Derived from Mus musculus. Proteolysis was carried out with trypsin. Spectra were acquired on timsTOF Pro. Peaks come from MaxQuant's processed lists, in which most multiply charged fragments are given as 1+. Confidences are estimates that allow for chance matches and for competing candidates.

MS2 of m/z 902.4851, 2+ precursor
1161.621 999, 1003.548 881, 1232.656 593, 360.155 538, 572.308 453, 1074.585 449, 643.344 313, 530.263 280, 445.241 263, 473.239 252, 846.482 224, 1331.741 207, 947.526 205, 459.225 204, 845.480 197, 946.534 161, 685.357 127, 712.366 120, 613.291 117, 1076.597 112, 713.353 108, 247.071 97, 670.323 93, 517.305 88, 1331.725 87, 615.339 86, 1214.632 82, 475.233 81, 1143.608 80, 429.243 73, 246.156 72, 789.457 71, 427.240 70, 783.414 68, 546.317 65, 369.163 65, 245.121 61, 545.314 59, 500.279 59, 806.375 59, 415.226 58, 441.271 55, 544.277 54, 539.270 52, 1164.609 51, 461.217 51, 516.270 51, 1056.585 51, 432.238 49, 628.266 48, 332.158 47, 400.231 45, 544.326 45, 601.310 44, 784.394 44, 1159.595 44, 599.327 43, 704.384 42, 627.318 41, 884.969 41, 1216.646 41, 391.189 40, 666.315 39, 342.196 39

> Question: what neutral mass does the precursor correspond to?
M = (m/z − 1.00728) × 2 = 1802.956 Da.

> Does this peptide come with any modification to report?
No, none.

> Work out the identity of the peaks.
m/z 246.156: y2
m/z 332.158: a3
m/z 360.155: b3
m/z 459.225: internal DMLV
m/z 473.239: b4
m/z 500.279: y5-NH3
m/z 517.305: y5
m/z 572.308: b5
m/z 643.344: b6
m/z 712.366: b7-H2O
m/z 783.414: b8-H2O
m/z 845.480: y9
m/z 946.534: y10
m/z 1003.548: y11
m/z 1056.585: y12-H2O
m/z 1074.585: y12
m/z 1143.608: y13-H2O
m/z 1161.621: y13
m/z 1214.632: y14-H2O
m/z 1232.656: y14
m/z 1331.725: y15

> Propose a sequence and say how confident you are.
LDMLVASAGTGGTITGIAR
Conf.: secure, 99%